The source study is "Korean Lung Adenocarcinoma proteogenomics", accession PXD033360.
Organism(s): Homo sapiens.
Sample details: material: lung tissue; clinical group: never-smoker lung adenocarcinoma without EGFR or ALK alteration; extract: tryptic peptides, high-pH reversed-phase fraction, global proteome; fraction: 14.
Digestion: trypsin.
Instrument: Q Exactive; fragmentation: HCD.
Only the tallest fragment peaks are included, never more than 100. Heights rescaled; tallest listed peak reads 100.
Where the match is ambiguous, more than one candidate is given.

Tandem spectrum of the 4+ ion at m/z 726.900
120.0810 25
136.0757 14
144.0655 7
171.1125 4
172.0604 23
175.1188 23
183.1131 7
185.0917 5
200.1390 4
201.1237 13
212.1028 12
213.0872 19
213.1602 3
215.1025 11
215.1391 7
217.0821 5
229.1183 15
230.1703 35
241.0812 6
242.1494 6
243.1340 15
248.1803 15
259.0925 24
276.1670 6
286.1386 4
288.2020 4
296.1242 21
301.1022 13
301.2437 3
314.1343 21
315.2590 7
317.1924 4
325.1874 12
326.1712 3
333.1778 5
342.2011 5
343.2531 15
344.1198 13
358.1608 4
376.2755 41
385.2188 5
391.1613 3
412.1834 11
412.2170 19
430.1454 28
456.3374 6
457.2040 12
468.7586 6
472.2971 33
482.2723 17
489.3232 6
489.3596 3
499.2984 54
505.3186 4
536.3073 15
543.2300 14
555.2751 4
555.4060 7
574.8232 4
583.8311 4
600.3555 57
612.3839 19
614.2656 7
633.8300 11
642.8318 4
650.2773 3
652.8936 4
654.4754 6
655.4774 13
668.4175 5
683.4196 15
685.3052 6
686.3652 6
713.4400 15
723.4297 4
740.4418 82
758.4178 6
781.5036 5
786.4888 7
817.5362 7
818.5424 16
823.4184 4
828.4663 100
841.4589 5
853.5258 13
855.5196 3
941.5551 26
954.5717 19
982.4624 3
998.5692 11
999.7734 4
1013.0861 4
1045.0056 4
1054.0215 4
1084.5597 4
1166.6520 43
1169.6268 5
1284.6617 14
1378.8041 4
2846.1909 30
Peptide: [TMT6plex]-LEQLDLGGNDLEVLPDTLGALPNLR
Confidence: almost certain, 99%
Lower-ranked matches: n/a
Mods: a TMT 6/10/11-plex tag on the N-terminus
Molecular formula: C125[13C]4H215N32[15N]O42
Calculated mass: 2903.5807 Da
Intensity explained: 61%
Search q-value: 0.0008
Species: Homo sapiens
Explained peaks:
171.1125  internal LG
175.1188  y1
185.0917  internal PD-CO
201.1237  internal LD-CO
212.1028  internal PN
213.0872  internal PD
213.1602  internal VL
215.1391  internal TL
217.0821  internal DT
229.1183  internal LD
230.1703  intact tag
242.1494  internal QL
243.1340  internal LE
286.1386  internal DLG
288.2020  y2
296.1242  internal PDT-H2O
314.1343  internal PDT
315.2590  a1
325.1874  internal LPN
326.1712  internal LPD
342.2011  internal LDL
343.2531  b1
344.1198  internal GGND
358.1608  internal DLE
385.2188  y3-NH3
472.2971  b2
482.2723  y4-NH3
499.2984  y4
555.2751  internal PDTLGA
574.8232  y11-H2O++
583.8311  y11++
600.3555  b3
612.3839  y5
683.4196  y6
713.4400  b4
740.4418  y7
828.4663  b5
853.5258  y8
941.5551  b6
954.5717  y9
998.5692  b7
1166.6520  y11
1169.6268  b9
1284.6617  b10
1378.8041  y13